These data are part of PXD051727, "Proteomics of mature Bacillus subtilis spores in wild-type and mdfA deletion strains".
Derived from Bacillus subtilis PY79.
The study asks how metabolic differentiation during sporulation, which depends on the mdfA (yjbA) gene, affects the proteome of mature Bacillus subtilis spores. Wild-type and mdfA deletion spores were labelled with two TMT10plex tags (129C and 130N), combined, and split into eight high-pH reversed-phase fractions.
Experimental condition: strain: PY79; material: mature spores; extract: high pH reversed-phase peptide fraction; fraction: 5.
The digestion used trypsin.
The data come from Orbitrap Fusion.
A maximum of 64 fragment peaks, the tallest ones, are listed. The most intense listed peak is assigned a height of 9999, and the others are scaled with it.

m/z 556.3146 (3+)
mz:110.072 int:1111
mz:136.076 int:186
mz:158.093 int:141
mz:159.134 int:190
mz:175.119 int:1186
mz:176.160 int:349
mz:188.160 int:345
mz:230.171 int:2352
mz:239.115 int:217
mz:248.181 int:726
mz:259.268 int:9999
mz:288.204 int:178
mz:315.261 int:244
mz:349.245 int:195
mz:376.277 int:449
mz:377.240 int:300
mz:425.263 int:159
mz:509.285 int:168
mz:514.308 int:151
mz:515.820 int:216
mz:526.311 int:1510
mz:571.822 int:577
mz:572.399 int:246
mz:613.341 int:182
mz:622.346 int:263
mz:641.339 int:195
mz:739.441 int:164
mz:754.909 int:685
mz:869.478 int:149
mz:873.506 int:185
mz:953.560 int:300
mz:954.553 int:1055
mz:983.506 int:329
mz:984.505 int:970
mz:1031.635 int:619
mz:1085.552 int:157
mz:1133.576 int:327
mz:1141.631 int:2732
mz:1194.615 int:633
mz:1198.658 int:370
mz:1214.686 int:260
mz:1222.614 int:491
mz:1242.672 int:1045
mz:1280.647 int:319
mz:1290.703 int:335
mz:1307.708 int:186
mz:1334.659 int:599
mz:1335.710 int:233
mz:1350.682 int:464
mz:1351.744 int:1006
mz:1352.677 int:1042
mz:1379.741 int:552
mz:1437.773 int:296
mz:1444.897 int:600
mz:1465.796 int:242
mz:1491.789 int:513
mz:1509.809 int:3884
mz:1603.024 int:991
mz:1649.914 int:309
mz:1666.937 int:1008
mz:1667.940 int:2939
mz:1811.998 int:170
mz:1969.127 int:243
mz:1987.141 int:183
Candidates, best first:
  [TMT6plex]-FYK[TMT6plex]EDTHIR (99%)
Modifications: a TMT 6/10/11-plex tag on the N-terminus and a TMT 6/10/11-plex tag on K3
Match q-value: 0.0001
Precursor neutral mass: 1665.922 Da
Order not shown by the fragments: Y2-E4
Annotation: 110.072 = immonium H | 136.076 = immonium Y | 158.093 = y1-NH3 | 175.119 = y1 | 230.171 = tag ion | 288.204 = y2 | 349.245 = a1 | 377.240 = b1 | 425.263 = y3 | 509.285 = y4-NH3 | 526.311 = y4 | 641.339 = y5 | 1141.631 = b5 | 1214.686 = a6 | 1242.672 = b6 | 1290.703 = y8 | 1351.744 = a7 | 1379.741 = b7 | 1666.937 = prec